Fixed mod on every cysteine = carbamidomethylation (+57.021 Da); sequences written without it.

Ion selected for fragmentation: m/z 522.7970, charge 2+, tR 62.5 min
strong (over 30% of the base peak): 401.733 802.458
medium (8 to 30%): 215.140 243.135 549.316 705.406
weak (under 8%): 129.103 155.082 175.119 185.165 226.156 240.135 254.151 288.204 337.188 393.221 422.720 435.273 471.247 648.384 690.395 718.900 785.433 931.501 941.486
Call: IEPGVNFLR (99%)
Mods: none | Theoretical neutral mass: 1043.5764 Da | Error: +2.9 ppm | Bond coverage: 8 of 8 | Species: Cricetulus griseus | Observed mass: 1043.579 Da | Residues whose order the peaks leave open: none
Fragment ions:
| m/z | ion |
|---|---|
| 155.082 | int(PG) |
| 175.119 | y1 |
| 215.140 | a2 |
| 243.135 | b2 |
| 254.151 | int(PGV) |
| 288.204 | y2 |
| 393.221 | y7-NH3^2+ |
| 401.733 | y7^2+ |
| 435.273 | y3 |
| 549.316 | y4 |
| 648.384 | y5 |
| 705.406 | y6 |
| 785.433 | y7-NH3 |
| 802.458 | y7 |
| 931.501 | y8 |

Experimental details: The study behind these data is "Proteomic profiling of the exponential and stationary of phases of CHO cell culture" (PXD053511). The sample comes from Cricetulus griseus. Conditions of this sample: strain: CHO-K1GS (non-antibody producing); material: cell pellet; medium: CD FortiCHO with 4 mM L-glutamine; treatment: cycloheximide before harvest; dose: 100 µg/ml for 5 min; time: 96 h (exponential phase). Enzymatic digestion was performed using trypsin. Spectra were acquired by HCD fragmentation; the instrument was Orbitrap Eclipse.